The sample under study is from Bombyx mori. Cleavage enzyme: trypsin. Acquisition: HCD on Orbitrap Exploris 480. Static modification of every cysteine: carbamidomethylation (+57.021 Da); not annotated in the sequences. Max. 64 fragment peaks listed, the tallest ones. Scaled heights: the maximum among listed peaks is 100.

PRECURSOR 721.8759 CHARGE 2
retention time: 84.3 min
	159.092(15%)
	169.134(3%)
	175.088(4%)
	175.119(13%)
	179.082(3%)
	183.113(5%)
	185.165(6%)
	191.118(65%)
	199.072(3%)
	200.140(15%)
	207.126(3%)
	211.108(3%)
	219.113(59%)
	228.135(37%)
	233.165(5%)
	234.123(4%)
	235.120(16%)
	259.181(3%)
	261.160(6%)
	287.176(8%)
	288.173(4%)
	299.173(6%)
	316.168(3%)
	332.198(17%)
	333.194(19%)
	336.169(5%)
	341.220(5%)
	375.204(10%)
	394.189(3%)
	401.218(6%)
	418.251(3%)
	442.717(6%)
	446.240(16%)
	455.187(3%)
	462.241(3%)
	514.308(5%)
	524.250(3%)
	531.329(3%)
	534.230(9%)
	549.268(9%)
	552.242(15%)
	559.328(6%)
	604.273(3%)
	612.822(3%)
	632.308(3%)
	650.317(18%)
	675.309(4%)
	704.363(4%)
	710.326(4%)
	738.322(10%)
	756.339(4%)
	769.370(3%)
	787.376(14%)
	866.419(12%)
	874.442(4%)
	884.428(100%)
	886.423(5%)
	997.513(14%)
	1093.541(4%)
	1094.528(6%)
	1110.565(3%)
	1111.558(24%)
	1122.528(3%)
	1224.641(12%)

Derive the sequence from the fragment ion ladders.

In neutral form, the 2+ precursor at m/z 721.8759 has a mass of 1441.737 Da.

y ions: C-terminus first, starting mass water plus a proton (19.018):
y2 333.194: +314.176 = a gap that fits K + W (order open)
y3 462.241: +129.047 = E
y4 549.268: +87.027 = S
y5 650.317: +101.049 = T
y6 787.376: +137.059 = H
y7 884.428: +97.052 = P
y8 997.513: +113.085 = L/I
y9 1111.558: +114.045 = N
y10 1224.641: +113.083 = L/I
From the final y ion to the full peptide (MH+): 218.10 = a gap that fits A + F (order open)

From a start of one proton (1.007), the b ions read from the N-terminal end:
b2 219.113: +218.106 = a gap that fits A + F (order open)
b3 332.198: +113.085 = L/I
b4 446.240: +114.042 = N
b5 559.328: +113.088 = L/I
b? 1110.565: +551.237 = an unassigned stretch
Difference between MH+ less water and the last b ion: 314.17 = a gap that fits K + W (order open)

Putting the steps together: [gap 218.106]LNLPHTSE[gap 314.176]. This is not a full sequence. Any L could be I.

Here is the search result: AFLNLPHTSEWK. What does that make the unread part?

218.106: AF, 218.106 by calculation
314.176: WK, 314.174 by calculation
The peptide's calculated mass is 1441.735 Da.

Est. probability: 99%
Fragment annotation: 333.194 y2 | 462.241 y3 | 549.268 y4 | 650.317 y5 | 787.376 y6 | 394.189 y6^2+ | 884.428 y7 | 442.717 y7^2+ | 997.513 y8 | 1111.558 y9 | 1224.641 y10 | 612.822 y10^2+ | 219.113 b2 | 332.198 b3 | 446.240 b4 | 559.328 b5 | 1110.565 b10 | 316.168 y2-17 | 632.308 y5-18 | 769.370 y6-18 | 866.419 y7-18 | 1094.528 y9-17 | 1093.541 b10-17 | 191.118 a2 | 531.329 a5 | 200.140 LN-28 internal | 207.126 PH-28 internal | 228.135 LN internal | 233.165 FL-28 internal | 235.120 PH internal | 261.160 FL internal | 336.169 PHT internal | 341.220 LNL internal | 375.204 FLN internal | 455.187 HTSE internal | 552.242 PHTSE internal | 738.322 PHTSEW internal | 159.092 W immonium